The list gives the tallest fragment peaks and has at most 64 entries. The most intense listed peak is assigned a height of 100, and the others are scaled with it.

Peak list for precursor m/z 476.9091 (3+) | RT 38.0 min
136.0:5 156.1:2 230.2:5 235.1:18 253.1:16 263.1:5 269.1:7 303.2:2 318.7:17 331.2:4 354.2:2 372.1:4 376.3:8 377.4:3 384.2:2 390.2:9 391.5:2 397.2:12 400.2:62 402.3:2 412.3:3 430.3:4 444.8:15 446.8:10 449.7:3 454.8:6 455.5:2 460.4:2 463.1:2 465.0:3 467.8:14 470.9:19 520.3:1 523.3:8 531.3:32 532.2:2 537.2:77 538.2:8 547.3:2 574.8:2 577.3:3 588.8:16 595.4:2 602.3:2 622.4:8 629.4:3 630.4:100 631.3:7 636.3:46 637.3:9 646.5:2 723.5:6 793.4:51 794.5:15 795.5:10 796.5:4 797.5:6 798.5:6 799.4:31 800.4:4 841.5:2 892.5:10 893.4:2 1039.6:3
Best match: (+229.16)-EDGVYVFHPH, 0.99
Calculated mass: 1427.7037 Da | Mass error: +1.3 ppm | Measured neutral mass: 1427.705 Da | Specificity: one end was not made by the enzyme
Explained peaks:
136.0  immonium Y
156.1  y1
235.1  y2-H2O
253.1  y2
269.1  y4²⁺
318.7  y5²⁺
331.2  a1
372.1  y3-H2O
390.2  y3
397.2  b5²⁺
400.2  y6²⁺
446.8  b6²⁺
449.7  y7²⁺
470.9  prec-H2O³⁺
531.3  b3
532.2  b3 M+1
537.2  y4
538.2  y4 M+1
588.8  b8²⁺
602.3  a4
630.4  b4
631.3  b4 M+1
636.3  y5
793.4  b5
794.5  b5 M+1
799.4  y6
800.4  y6 M+1
892.5  b6
893.4  b6 M+1
1039.6  b7

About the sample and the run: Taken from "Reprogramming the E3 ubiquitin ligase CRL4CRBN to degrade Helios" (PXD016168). This one is from Homo sapiens. The sample: run type: fraction series; strain: Jurkat; material: cells; health: T-cell acute lymphoblastic leukemia cell line; time: 4 hours; tmt channels: vehicle (DMSO) x3, ALV1 1 µM, ALV2 1 µM; fraction: 3. Proteolysis: trypsin. These are CID spectra acquired on Orbitrap Fusion Lumos. Low-resolution MS/MS; allow 0.5 m/z on fragment masses.